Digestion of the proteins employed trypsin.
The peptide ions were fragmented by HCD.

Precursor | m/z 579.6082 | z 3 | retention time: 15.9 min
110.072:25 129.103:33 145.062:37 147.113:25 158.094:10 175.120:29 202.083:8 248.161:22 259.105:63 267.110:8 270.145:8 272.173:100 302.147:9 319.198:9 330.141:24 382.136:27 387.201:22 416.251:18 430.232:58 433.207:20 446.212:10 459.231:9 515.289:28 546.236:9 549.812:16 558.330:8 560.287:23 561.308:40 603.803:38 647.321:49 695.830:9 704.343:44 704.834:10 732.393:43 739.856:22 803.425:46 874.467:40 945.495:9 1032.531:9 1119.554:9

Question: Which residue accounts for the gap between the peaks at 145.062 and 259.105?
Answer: Gap: 114.043 | Match: asparagine (N) | Residue mass: 114.043

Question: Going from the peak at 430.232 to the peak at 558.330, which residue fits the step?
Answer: The distance between the peaks is 128.098, which fits the residue mass of lysine (K), 128.095.

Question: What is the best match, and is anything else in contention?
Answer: SGNANSSSSAAASSKPGEK
ID confidence: confident

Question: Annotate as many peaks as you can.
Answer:
147.113  y1 +K
430.232  y4 +PGE
558.330  y5 +K
732.393  y7 +SS
803.425  y8 +A
874.467  y9 +A
945.495  y10 +A
1032.531  y11 +S
1119.554  y12 +S
560.287  y12^2
603.803  y13^2 +S
647.321  y14^2 +S
704.343  y15^2 +N
739.856  y16^2 +A
145.062  b2 +SG
259.105  b3 +N
330.141  b4 +A
129.103  y1-H2O
695.830  y15-NH3^2
302.147  a4
202.083  int(NS)

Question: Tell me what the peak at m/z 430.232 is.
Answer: Ion: y4. m/z: 430.232. Corresponds to the last 4 residues (PGEK), charge 1+.